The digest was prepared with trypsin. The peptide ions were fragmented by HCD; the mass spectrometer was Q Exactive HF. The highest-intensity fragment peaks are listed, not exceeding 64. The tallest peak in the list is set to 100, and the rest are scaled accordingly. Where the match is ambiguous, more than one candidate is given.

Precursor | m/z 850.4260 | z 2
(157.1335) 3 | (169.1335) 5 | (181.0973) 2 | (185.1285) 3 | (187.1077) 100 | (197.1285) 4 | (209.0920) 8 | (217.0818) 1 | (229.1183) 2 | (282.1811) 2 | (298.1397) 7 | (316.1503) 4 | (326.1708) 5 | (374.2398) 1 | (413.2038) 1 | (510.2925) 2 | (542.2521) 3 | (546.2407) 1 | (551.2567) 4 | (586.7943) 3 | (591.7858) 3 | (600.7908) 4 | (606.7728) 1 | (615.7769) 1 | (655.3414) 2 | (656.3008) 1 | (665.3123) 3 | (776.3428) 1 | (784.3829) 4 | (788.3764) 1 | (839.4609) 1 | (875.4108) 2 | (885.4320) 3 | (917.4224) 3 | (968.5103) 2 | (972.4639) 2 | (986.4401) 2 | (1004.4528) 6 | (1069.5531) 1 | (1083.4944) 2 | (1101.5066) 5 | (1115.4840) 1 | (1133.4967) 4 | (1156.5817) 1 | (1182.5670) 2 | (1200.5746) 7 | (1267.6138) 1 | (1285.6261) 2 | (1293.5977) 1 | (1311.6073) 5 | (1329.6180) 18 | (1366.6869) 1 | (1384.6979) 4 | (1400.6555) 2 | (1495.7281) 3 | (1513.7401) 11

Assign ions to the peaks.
{"187.1077": "y2+", "316.1503": "y3+", "185.1285": "b2+", "282.1811": "b3+", "510.2925": "b5+", "839.4609": "b7+", "968.5103": "b8+", "1069.5531": "b9+", "1156.5817": "b10+", "1285.6261": "b11+", "1384.6979": "b12+", "1513.7401": "b13+", "298.1397": "y3-H2O+", "1400.6555": "y12-H2O+", "1267.6138": "b11-H2O+", "1366.6869": "b12-H2O+", "1495.7281": "b13-H2O+", "157.1335": "a2+", "169.1335": "PV-CO internal", "197.1285": "PV internal", "217.0818": "ES internal", "229.1183": "VE internal", "326.1708": "PVE internal", "413.2038": "PVES internal", "655.3414": "PVESK(gg) internal", "784.3829": "PVESK(gg)E internal"}

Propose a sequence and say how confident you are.
LAPVESK(gg)ETSEVEPA, probability 99%

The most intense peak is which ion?
m/z 187.1077 corresponds to y2+, i.e. the last 2 residues (PA), charge 1+.

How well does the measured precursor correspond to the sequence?
Against the calculated m/z of 850.4229, the error is +3.7 ppm.

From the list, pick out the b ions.
b2, b3, b5, b7, b8, b9, b10, b11, b12 and b13.